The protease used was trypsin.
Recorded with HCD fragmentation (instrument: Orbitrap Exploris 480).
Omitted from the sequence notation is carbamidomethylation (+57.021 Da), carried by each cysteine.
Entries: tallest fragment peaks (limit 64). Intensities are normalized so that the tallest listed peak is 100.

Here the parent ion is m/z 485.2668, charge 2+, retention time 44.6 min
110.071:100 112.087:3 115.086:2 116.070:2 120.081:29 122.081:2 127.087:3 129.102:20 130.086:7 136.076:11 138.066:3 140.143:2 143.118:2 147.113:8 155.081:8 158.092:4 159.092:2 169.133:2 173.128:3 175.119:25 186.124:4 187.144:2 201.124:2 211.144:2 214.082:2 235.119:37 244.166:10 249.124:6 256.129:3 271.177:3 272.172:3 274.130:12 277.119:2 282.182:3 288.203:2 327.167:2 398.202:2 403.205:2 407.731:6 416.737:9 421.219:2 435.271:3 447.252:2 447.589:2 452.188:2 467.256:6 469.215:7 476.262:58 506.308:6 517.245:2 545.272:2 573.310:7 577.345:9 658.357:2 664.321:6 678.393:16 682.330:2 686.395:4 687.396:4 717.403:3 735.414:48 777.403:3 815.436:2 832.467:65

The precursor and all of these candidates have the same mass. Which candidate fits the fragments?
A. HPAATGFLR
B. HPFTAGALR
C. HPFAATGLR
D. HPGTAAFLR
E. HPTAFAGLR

D

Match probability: 99%
Peak annotations: 110.07 is imm. H, 112.09 is imm. R-NH3, 120.08 is imm. F, 127.09 is int PG-CO, 155.08 is int PG, 158.09 is y1-NH3, 175.12 is y1, 235.12 is b2, 256.13 is int PGT, 271.18 is y2-NH3, 274.13 is b3-H2O, 288.20 is y2, 327.17 is int PGTA, 398.20 is int PGTAA, 407.73 is y8-H2O++, 416.74 is y8++, 435.27 is y3, 476.26 is prec-H2O++, 506.31 is y4, 545.27 is int PGTAAF, 577.35 is y5, 664.32 is b7-H2O, 678.39 is y6, 682.33 is b7, 717.40 is y7-H2O, 735.41 is y7, 777.40 is b8-H2O, 815.44 is y8-NH3, 832.47 is y8